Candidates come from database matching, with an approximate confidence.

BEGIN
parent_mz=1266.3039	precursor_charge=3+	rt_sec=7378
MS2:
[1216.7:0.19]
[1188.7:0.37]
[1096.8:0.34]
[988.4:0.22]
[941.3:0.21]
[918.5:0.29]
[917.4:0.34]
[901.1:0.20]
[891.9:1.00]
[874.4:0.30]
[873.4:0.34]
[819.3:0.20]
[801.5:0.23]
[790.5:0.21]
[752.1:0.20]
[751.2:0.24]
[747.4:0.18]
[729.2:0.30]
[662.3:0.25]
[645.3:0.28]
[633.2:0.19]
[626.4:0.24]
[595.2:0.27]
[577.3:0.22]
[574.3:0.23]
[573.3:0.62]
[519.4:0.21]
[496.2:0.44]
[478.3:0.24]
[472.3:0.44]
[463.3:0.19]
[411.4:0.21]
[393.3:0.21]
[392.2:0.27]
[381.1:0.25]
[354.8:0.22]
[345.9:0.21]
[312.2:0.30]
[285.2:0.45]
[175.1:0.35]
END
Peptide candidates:
- GVQAM[+31.9898]LDAVIDYLPSPVDVPAINGILDDGKDTPAER - weak
Neutral mass: 3795.890 Da
Assigned peaks:
y17^2+: 891.9
y5: 573.3
b3: 285.2
y4: 472.3
y23^2+: 1188.7
y1: 175.1
y8: 873.4
y21^2+: 1096.8
b9: 917.4
b7-H2O: 729.2
y5 isotope: 574.3
y9: 988.4
y18^2+: 941.3
y11: 1216.7
b7: 747.4

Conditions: Sample from Salmonella phage SPN3US. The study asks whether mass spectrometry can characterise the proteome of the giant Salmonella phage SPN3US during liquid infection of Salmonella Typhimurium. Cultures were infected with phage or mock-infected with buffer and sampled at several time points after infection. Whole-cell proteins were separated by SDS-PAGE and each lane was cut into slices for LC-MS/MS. Experimental condition: material: cells; medium: M9CA medium with glucose. Digestion was done with trypsin. The mass spectrometer used for acquisition was Orbitrap Fusion Lumos. Fragment tolerance: 0.5 m/z.